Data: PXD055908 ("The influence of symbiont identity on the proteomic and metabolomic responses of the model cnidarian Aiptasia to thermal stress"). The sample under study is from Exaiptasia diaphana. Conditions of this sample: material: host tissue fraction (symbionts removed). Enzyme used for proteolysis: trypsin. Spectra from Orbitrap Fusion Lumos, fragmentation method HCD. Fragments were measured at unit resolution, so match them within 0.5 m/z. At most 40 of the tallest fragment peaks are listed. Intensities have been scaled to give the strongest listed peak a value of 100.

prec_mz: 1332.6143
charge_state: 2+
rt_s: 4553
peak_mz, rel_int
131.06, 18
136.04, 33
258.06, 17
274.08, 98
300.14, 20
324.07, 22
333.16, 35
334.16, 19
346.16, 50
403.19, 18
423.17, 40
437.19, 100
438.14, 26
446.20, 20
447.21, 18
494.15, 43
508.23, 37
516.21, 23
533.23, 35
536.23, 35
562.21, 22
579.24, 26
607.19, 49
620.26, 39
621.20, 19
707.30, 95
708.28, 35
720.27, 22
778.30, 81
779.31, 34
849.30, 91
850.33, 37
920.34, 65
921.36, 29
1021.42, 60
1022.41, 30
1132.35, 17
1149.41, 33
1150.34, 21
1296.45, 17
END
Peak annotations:
333.16,y2+ +E(+57.02)K
446.20,y3+ +L
533.23,y4+ +S
620.26,y5+ +S
707.30,y6+ +S
778.30,y7+ +A
849.30,y8+ +A
920.34,y9+ +A
1021.42,y10+ +T
1149.41,y11+ +Q
1296.45,y12+ +M(+15.99)
274.08,b2+ +LC(+57.02)
437.19,b3+ +Y
536.23,b4+ +V
607.19,b5+ +A
720.27,b6+ +L
516.21,y4-NH3+
508.23,a4+
579.24,a5+
136.04,Imm-Y
438.14,b3+ M+1
621.20,y5+ M+1
708.28,y6+ M+1
779.31,y7+ M+1
850.33,y8+ M+1
921.36,y9+ M+1
1022.41,y10+ M+1
1150.34,y11+ M+1
Top candidate: LC(+57.02)YVALDFEQEM(+15.99)QTAAASSSLE(+57.02)K
P(correct): 70%
Other contenders: something unlisted (confidence 30%)